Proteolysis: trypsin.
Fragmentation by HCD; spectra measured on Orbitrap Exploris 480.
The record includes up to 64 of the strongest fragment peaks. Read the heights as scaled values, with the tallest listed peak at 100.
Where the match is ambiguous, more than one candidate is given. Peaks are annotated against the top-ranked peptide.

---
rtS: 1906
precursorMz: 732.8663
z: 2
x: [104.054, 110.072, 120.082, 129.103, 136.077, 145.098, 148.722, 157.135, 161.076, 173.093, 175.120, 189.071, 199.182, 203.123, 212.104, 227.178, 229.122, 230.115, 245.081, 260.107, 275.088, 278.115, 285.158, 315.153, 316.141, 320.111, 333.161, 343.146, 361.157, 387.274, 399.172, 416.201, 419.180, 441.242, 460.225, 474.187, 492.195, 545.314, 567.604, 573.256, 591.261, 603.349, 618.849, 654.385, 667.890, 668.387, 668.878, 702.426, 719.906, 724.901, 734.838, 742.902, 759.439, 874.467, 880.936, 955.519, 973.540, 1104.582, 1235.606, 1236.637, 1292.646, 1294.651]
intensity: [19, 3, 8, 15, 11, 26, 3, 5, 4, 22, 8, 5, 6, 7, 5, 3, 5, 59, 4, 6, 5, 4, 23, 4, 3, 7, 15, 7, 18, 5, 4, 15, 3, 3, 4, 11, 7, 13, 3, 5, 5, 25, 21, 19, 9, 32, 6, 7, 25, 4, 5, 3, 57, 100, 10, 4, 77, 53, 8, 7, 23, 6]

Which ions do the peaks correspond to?
104.054,M immonium
145.098,a2
161.076,internal GM-CO
173.093,b2
175.120,y1
189.071,internal GM
212.104,b3-H2O
230.115,b3
260.107,internal AGM
320.111,internal GMM
333.161,a4
343.146,b4-H2O
361.157,b4
387.274,y3
419.180,internal GMMV
474.187,b5-H2O
492.195,b5
573.256,b6-H2O
591.261,b6
603.349,y5
702.426,y6
759.439,y7
874.467,y8
955.519,y9-H2O
973.540,y9
1104.582,y10
1235.606,y11
1292.646,y12

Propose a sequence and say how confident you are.
#1 TAGMMVDGVSEVLR, 99%

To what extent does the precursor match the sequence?
The computed m/z is 732.8629; the error is therefore +4.6 ppm.

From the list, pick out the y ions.
y1, y3, y5, y6, y7, y8, y9, y10, y11 and y12.

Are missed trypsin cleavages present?
No missed cleavages.